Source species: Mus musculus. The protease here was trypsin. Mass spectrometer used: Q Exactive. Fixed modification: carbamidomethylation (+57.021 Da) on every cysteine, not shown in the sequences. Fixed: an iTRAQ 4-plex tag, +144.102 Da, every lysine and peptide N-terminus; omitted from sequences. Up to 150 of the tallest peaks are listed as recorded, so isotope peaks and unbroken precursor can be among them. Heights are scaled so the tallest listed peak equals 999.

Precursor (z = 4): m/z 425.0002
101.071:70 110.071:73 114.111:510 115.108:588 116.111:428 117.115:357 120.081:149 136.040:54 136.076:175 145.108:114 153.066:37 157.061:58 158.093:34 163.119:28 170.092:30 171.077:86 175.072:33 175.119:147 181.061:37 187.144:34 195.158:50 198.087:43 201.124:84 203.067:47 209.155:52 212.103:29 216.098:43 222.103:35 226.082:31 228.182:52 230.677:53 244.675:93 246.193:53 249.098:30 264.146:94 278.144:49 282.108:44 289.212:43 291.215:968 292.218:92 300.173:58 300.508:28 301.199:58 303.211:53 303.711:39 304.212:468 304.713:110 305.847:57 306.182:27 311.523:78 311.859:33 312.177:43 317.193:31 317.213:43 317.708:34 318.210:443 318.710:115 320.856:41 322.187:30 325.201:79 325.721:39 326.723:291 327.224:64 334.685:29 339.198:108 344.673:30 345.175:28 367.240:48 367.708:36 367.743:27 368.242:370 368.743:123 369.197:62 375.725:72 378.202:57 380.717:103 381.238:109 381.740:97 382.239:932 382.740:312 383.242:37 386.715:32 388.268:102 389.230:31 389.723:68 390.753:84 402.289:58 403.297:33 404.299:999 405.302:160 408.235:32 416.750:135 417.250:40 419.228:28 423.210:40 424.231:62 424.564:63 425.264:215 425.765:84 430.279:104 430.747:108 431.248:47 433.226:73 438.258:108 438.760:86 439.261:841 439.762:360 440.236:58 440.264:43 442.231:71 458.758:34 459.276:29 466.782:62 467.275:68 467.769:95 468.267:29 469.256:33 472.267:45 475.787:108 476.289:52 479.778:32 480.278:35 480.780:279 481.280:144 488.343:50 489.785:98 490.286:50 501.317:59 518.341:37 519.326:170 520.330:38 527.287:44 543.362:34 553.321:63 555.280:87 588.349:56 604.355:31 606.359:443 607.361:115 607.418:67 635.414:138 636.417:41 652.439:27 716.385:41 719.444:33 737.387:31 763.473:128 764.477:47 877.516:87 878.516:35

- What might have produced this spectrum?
  KAFQNTLSDLK [probable, 90%]

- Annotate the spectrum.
  immonium Q = 101.07, tag reporter = 114.11, tag reporter = 115.11, tag reporter = 116.11, tag reporter = 117.12, immonium F = 120.08, intact tag = 145.11, int(SD-CO) = 175.07, int(NT-H2O) = 198.09, int(LS) = 201.12, int(SD) = 203.07, b1 2+ = 209.16, int(NT) = 216.10, b2 2+ = 244.68, y1 = 291.22, y1 isotope = 292.22, b3 2+ = 318.21, b3 2+ isotope = 318.71, b4 2+ = 382.24, b4 2+ isotope = 382.74, b4 2+ 2nd isotope = 383.24, y2 = 404.30, y2 isotope = 405.30, b5-NH3 2+ = 430.75, b5-NH3 2+ isotope = 431.25, b5 2+ = 439.26, b5 2+ isotope = 439.76, b5 2+ 2nd isotope = 440.26, y7 2+ = 467.77, y7 2+ isotope = 468.27, b6-H2O 2+ = 480.78, b6-H2O 2+ isotope = 481.28, b2 = 488.34, b6 2+ = 489.79, b6 2+ isotope = 490.29, y3-H2O = 501.32, y3 = 519.33, y3 isotope = 520.33, y4-H2O = 588.35, y4 = 606.36, y4 isotope = 607.36, a3 = 607.42, b3 = 635.41, b3 isotope = 636.42, y5 = 719.44, b4 = 763.47, b4 isotope = 764.48, b5 = 877.52, b5 isotope = 878.52